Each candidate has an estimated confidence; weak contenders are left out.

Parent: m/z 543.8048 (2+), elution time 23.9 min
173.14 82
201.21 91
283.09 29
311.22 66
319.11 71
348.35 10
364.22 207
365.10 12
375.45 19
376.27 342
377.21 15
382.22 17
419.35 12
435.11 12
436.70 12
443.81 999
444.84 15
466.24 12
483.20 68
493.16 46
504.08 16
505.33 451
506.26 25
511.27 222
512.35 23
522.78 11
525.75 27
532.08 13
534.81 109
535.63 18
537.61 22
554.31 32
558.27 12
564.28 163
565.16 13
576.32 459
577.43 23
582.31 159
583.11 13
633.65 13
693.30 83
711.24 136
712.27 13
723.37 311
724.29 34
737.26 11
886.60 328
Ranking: {"TVYFAEK[TMT6plex]": 0.99}
Elemental formula: C49[13C]4H80N9[15N]O14
Calculated monoisotopic mass: 1085.5960 Da
Matched intensity: 90%
Backbone bonds with an ion: 5 of 6
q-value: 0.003
Residues whose order the peaks leave open: T1-V2
Assignments: 443.81 y5 2+, 576.32 y3, 505.33 y2, 376.27 y1, 886.60 y5, 723.37 y4, 511.27 b4, 364.22 b3, 564.28 b5-H2O, 582.31 b5, 711.24 b6, 534.81 p-H2O 2+, 201.21 b2, 693.30 b6-H2O, 173.14 a2, 483.20 a4, 724.29 y4 M+1, 554.31 a5, 506.26 y2 M+1, 577.43 y3 M+1, 512.35 b4 M+1, 377.21 y1 M+1, 712.27 b6 M+1, 583.11 b5 M+1, 565.16 b5-H2O M+1, 365.10 b3 M+1

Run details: The study covers Homo sapiens and Mus musculus. Sorted reticulocytes lysed in urea, reduced/alkylated, chloroform-methanol precipitated, Trypsin/LysC digested, TMT labeled, pooled, basic pH reversed-phase fractionated (12 fractions), nanoLC on Accucore C18, Orbitrap Lumos/Ascend with FAIMS in SPS-MS3 mode. Recorded for this sample: material: sorted blood reticulocytes; method: TMT multiplexed, SPS-MS3 with FAIMS; fraction: BPRP fraction 12. Enzymatic digestion was performed using trypsin. Note that fragmentation was by CID. Low-resolution MS/MS; allow 0.5 m/z on fragment masses.